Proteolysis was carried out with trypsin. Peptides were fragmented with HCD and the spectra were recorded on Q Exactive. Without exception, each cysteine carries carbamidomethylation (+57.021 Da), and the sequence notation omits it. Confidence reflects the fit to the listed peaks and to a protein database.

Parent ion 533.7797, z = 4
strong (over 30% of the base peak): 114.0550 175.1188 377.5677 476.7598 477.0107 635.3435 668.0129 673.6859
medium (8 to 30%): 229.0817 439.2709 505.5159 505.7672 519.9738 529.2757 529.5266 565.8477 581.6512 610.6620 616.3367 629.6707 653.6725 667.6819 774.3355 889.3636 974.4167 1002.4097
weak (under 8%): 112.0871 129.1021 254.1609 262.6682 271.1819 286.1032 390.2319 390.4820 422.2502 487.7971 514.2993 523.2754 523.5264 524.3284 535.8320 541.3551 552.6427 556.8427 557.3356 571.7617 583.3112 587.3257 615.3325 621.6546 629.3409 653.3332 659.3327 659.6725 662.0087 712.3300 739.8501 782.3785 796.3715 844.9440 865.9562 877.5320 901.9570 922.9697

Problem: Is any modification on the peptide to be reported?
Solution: Yes, as follows: acetylation on the N-terminus.

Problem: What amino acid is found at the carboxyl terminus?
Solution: R = arginine.

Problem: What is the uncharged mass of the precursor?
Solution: From (m/z − 1.00728) × 4 we get 2131.090 Da.

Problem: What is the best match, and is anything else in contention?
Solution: [Acetyl]-ADGSSDAAREPRPAPAPIRR, high

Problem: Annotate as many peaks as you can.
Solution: y10 3+ (377.5677); y19 3+ (673.6859); b1 (114.0550); y18 3+ (635.3435); y18 4+ (476.7598); y18 4+ isotope (477.0107); y1 (175.1188); b10 (1002.4097); y10 2+ (565.8477); y19 4+ isotope (505.7672); y19 4+ (505.5159); p-NH3 4+ (529.5266); b2 (229.0817); p-H2O 4+ (529.2757); a10 (974.4167); y8 2+ (439.2709); b19 3+ isotope (653.6725); y17 3+ (616.3367); y14 3+ (519.9738); b14 2+ (712.3300); y10-NH3 2+ (557.3356); y4 2+ (271.1819); b3 (286.1032); y4-NH3 (524.3284); y16 3+ (587.3257); y4 (541.3551); b16 2+ (796.3715); b19 3+ (653.3332); internal PRPA (422.2502); y8 (877.5320); y4-NH3 2+ (262.6682); internal PR (254.1609); imm(R-NH3) (112.0871)